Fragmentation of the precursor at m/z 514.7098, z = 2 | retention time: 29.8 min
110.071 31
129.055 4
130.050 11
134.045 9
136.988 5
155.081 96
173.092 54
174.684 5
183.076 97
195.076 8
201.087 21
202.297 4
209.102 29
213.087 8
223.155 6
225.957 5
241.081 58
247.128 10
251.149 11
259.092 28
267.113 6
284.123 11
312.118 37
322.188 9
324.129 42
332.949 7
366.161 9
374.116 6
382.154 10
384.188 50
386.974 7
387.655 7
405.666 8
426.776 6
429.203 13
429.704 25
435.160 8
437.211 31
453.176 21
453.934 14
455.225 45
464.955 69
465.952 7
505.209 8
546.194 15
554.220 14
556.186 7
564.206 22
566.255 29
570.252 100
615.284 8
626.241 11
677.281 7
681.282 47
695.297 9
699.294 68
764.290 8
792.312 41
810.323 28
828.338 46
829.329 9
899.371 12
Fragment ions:
110.071,imm(H)
134.045,y1
173.092,a2
183.076,b2-H2O
201.087,b2
209.102,internal-AH
223.155,internal-HL-CO
241.081,internal-EE-H2O
247.128,y2
251.149,internal-HL
259.092,internal-EE
312.118,b3-H2O
322.188,internal-AHL
324.129,internal-DAH
374.116,internal-EED
384.188,y3
405.666,y7-H2O++
437.211,y4-H2O
453.176,internal-EDAH
455.225,y4
556.186,b5-H2O
570.252,y5
681.282,y6-H2O
699.294,y6
764.290,b7-H2O
810.323,y7-H2O
828.338,y7
899.371,y8
Best candidate: Q[Deamidated]AEEDAHLD - 99%
PTMs: deamidation on Q1
Elemental formula: C41H61N11O20
Calculated mass: 1027.4094 Da
Error: -4.3 ppm
Source protein: Enolase-phosphatase E1 (ENOPH1, Q9UHY7)
Position in protein: 62-70
Residues the ladder does not order: none

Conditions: The biological source of the sample is Homo sapiens. Precursor fragmentation: HCD.